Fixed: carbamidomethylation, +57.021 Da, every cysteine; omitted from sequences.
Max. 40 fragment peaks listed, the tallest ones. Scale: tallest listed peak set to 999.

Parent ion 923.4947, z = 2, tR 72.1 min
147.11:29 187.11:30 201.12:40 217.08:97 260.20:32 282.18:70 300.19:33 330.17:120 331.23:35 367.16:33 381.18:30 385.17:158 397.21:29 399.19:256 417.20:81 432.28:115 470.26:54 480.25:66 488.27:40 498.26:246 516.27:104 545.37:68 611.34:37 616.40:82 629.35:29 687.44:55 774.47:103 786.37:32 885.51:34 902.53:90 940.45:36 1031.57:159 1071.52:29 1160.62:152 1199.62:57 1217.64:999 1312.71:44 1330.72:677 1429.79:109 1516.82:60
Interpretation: TDLSVIGEEQSAALTALK [very strong]
Elemental formula: C79H136N20O30
Error: +0.9 ppm
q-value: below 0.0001
Source protein: Uncharacterized protein (SMACR_02309, A0A8S8ZVT0)
Residues whose order the peaks leave open: T1-D2
Matched peaks: {"147.11": "y1", "260.20": "y2", "331.23": "y3", "432.28": "y4", "545.37": "y5", "616.40": "y6", "687.44": "y7", "774.47": "y8", "902.53": "y9", "1031.57": "y10", "1160.62": "y11", "1217.64": "y12", "1330.72": "y13", "1429.79": "y14", "1516.82": "y15", "217.08": "b2", "330.17": "b3", "417.20": "b4", "516.27": "b5", "629.35": "b6", "885.51": "y9-NH3", "1199.62": "y12-H2O", "1312.71": "y13-H2O", "399.19": "b4-H2O", "498.26": "b5-H2O", "611.34": "b6-H2O", "488.27": "a5", "187.11": "internal SV", "201.12": "internal LS", "282.18": "internal LSV-H2O", "300.19": "internal LSV"}

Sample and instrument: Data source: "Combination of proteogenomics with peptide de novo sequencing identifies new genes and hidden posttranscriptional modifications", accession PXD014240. Organism: Sordaria macrospora. Conditions of this sample: strain: R19027 (wild type); genotype: wild type; genome: PRJNA391581; material: mycelium; time: 7 days; medium: BMM liquid medium; method: trypsin digestion, pH 8. Digest: trypsin.